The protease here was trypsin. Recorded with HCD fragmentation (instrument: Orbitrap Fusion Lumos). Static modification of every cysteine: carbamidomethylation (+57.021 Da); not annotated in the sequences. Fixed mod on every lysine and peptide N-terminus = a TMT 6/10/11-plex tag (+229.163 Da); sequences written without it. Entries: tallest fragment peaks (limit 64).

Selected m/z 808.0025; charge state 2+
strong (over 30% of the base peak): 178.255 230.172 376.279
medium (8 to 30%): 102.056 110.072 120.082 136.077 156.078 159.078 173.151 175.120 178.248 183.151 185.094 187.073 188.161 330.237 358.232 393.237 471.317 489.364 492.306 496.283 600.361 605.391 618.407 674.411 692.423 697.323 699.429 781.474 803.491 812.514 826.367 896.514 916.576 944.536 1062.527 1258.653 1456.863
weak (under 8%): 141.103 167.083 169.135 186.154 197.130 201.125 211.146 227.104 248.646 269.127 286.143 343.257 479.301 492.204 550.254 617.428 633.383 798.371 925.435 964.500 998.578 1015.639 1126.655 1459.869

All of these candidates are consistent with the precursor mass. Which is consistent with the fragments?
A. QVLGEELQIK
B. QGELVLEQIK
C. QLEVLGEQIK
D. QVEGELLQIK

Best fit: C
A count of matched b and y ions gives 5 for A, 5 for B, 12 for C and 5 for D.

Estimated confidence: 0.99
Annotation:
immonium E	102.056
cleaved tag	230.172
a1	330.237
b1	358.232
y1	376.279
b2	471.317
y2	489.364
b3	600.361
y3	617.428
b4	699.429
y5	803.491
b5	812.514
y6	916.576
b7	998.578
y7	1015.639